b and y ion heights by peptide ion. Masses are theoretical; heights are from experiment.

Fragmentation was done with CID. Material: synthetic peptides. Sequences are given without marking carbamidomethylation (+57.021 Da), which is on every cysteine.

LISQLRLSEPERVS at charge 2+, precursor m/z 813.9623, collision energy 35
1266.705 <200> b11
1137.663 <10> b10
1040.610 <779> b9
916.473 <160> y8
911.567 <90> b8
824.535 <30> b7
803.389 <40> y7
761.441 <120> b13 2+
757.420 <20> y13 2+
716.357 <40> y6
711.907 <999> b12 2+
700.878 <40> y12 2+
657.362 <20> y11 2+
593.333 <30> y10 2+
587.315 <539> y5
569.335 <50> b10 2+
555.350 <20> b5
442.266 <20> b4
361.219 <100> y3

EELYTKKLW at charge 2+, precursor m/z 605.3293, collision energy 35
1080.609 <24> y8
1005.562 <606> b8
951.566 <345> y7
892.477 <285> b7
838.482 <642> y6
764.383 <95> b6
675.419 <701> y5
636.288 <83> b5
574.371 <630> y4
540.808 <321> y8 2+
535.240 <155> b4
503.284 <630> b8 2+
476.287 <999> y7 2+
446.276 <285> y3
419.745 <178> y6 2+
382.695 <119> b6 2+
372.177 <131> b3
338.213 <24> y5 2+
318.181 <333> y2
287.689 <59> y4 2+
259.092 <309> b2
205.097 <476> y1

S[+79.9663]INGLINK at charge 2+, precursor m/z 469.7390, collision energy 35
792.365 <120> b7
771.472 <10> y7
678.322 <170> b6
658.388 <999> y6
565.238 <210> b5
544.345 <629> y5
487.324 <110> y4
452.154 <430> b4
395.133 <170> b3
386.240 <20> y7 2+
374.240 <420> y3
329.698 <60> y6 2+
281.090 <300> b2
261.156 <420> y2
244.166 <270> y4 2+
147.113 <60> y1

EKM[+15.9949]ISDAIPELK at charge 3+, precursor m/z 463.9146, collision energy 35
904.444 <20> b8
791.360 <50> b7
785.440 <40> y7
670.413 <40> y6
630.847 <20> y11 2+
622.316 <40> b11 2+
605.296 <110> b5
599.376 <90> y5
566.800 <20> y10 2+
565.774 <140> b10 2+
518.264 <20> b4
501.252 <10> b9 2+
486.292 <999> y4
452.726 <210> b8 2+
436.740 <80> y8 2+
405.180 <20> b3
396.184 <50> b7 2+
393.224 <30> y7 2+
389.239 <20> y3
360.665 <10> b6 2+
335.710 <40> y6 2+
303.152 <40> b5 2+
300.192 <30> y5 2+
260.197 <50> y2
243.650 <150> y4 2+
147.113 <20> y1

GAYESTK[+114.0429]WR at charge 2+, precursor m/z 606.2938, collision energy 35
1083.522 <30> y7
1037.469 <200> b8
920.458 <470> y6
851.389 <480> b7
791.416 <999> y5
704.384 <410> y4
603.336 <10> y3
577.783 <210> y8 2+
542.265 <859> y7 2+
519.238 <30> b8 2+
508.204 <100> b5
460.733 <70> y6 2+
421.172 <180> b4
396.212 <20> y5 2+
361.198 <849> y2
292.129 <160> b3
175.119 <40> y1

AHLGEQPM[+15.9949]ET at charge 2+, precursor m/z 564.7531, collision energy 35
1009.441 <50> b9
920.403 <30> y8
880.398 <180> b8
807.319 <20> y7
733.363 <20> b7
636.310 <859> b6
621.255 <90> y5
529.235 <30> y9 2+
508.251 <190> b5
505.224 <999> b9 2+
493.196 <699> y4
440.703 <90> b8 2+
396.144 <10> y3
379.209 <20> b4
367.185 <10> b7 2+
322.187 <50> b3
318.659 <10> b6 2+
249.108 <40> y2
209.103 <40> b2

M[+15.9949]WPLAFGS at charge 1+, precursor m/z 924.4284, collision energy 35
819.386 <280> b7
762.364 <889> b6
615.296 <400> b5
591.314 <999> y6
544.259 <90> b4
431.175 <20> b3
381.177 <20> y4
334.122 <50> b2

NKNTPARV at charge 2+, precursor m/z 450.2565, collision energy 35
657.368 <999> y6
543.325 <438> y5
458.236 <41> b4
442.277 <712> y4
393.235 <192> y7 2+
391.717 <123> b7 2+
357.188 <164> b3
243.145 <246> b2

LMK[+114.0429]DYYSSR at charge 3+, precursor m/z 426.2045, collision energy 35
928.423 <10> b6
765.360 <110> b5
675.310 <30> y5
602.297 <70> b4
582.261 <240> y8 2+
551.747 <10> b8 2+
516.741 <460> y7 2+
512.246 <360> y4
508.231 <180> b7 2+
487.270 <20> b3
464.715 <250> b6 2+
395.672 <20> y6 2+
383.184 <150> b5 2+
349.183 <999> y3
338.158 <80> y5 2+
301.652 <40> b4 2+
262.151 <100> y2
256.627 <160> y4 2+
245.132 <110> b2
244.138 <20> b3 2+
175.119 <40> y1